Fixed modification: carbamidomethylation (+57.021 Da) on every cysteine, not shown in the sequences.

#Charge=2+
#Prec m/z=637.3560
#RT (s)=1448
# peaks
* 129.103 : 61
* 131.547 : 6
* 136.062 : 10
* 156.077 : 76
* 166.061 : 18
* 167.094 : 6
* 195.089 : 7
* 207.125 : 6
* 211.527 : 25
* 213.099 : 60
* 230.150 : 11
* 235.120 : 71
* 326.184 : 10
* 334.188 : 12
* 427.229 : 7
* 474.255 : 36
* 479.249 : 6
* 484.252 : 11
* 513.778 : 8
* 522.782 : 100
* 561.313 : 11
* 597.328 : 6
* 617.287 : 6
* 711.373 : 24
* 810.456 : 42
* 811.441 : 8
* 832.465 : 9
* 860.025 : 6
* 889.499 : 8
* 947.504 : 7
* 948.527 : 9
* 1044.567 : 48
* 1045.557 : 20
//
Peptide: TKPHVNIGTIGH
Estimated probability: 99%
PTMs: none; Formula: C56H92N18O16; Calculated mass: 1272.6939 Da; Precursor mass error: +2.8 ppm; Share of listed intensity explained: 75%; Backbone bonds with an ion: 10 of 11; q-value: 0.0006; Species: Brucella abortus; Neutral mass: 1272.697 Da; Residues the ladder does not order: T1-K2
Labelled peaks: y_1 = 156.08, y_2-H2O = 195.09, int(PH-CO) = 207.13, y_2 = 213.10, b_2 = 230.15, int(PH) = 235.12, y_3 = 326.18, int(PHV) = 334.19, y_4 = 427.23, y_9^2+ = 474.26, y_5 = 484.25, y_10-H2O^2+ = 513.78, y_10^2+ = 522.78, int(PHVNI) = 561.31, y_6 = 597.33, y_7 = 711.37, y_8 = 810.46, y_9 = 947.50, b_9 = 948.53, y_10 = 1044.57

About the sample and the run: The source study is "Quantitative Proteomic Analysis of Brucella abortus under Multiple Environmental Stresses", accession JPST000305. Sample source (organism): Brucella abortus. Sample details: strain: 104-M; material: cells. Peptides were produced with trypsin as the protease. The mass spectrometer used for acquisition was Q Exactive.